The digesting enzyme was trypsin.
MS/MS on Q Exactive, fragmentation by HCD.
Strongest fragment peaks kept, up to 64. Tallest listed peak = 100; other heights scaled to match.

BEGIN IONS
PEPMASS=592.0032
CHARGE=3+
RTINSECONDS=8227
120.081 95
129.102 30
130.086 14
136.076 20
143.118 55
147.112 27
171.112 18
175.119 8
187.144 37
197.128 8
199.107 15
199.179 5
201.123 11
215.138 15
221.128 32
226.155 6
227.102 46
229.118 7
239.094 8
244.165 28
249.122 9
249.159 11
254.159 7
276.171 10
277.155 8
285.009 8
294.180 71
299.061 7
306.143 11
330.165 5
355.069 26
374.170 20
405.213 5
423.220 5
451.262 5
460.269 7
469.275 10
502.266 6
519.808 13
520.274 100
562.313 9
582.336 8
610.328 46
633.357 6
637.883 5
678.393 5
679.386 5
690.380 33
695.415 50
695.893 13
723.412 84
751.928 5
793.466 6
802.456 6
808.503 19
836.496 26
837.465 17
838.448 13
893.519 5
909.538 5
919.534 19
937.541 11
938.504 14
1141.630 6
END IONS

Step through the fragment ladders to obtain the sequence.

A neutral mass of 1772.988 Da follows from the precursor at m/z 592.0032 with charge 3+.

y fragments, read from the C-terminus, starting with one water and one proton (19.018):
y1 147.112: +128.094 = K
y2 294.180: +147.068 = F
y3 423.220: +129.040 = E
y4 520.274: +97.054 = P
y5 633.357: +113.083 = L/I
y6 690.380: +57.023 = G
y8 938.504: +248.124 = perhaps F + T (order unknown)
Last y ion to MH+: 835.49 = a gap (residues unknown)

Starting from a proton (1.007), the b series reads from the N-terminus:
b2 254.159: +253.152 = perhaps P + R (order unknown)
b(n) 610.328: +356.169 = a gap (residues unknown)
b(n) 723.412: +113.084 = L/I
b(n) 836.496: +113.084 = L/I
b(n) 937.541: +101.045 = T
b(n) 1141.630: +204.089 = perhaps F + G (order unknown)

Joining the ladders at b 937.541 and y 690.380: 147.08 = F

These steps get as far as [253.152 Da][356.169 Da]LLTFGLPEFK, leaving the gaps open. Any L could be I.

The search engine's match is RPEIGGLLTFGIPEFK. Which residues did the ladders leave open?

- RP: calculated 253.154, observed 253.152
- EIGG: calculated 356.170, observed 356.169
The whole peptide comes to 1772.983 Da, against 1772.988 measured.

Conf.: near certain
Annotated peaks: 147.112: y1+, 294.180: y2+, 423.220: y3+, 520.274: y4+, 633.357: y5+, 690.380: y6+, 938.504: y8+, 254.159: b2+, 277.155: b5++, 610.328: b6+, 723.412: b7+, 836.496: b8+, 937.541: b9+, 469.275: b9++, 1141.630: b11+, 129.102: y1-H2O+, 130.086: y1-NH3+, 276.171: y2-H2O+, 405.213: y3-H2O+, 502.266: y4-H2O+, 919.534: b9-H2O+, 460.269: b9-H2O++, 562.313: b11-H2O++, 582.336: a6+, 695.415: a7+, 808.503: a8+, 143.118: internal IG-CO, 171.112: internal IG, 187.144: internal LT-CO, 197.128: internal LT-H2O, 199.107: internal PE-CO, 215.138: internal LT, 221.128: internal TF-CO, 227.102: internal PE, 249.122: internal TF, 306.143: internal TFG, 374.170: internal PEF, 120.081: imm(F)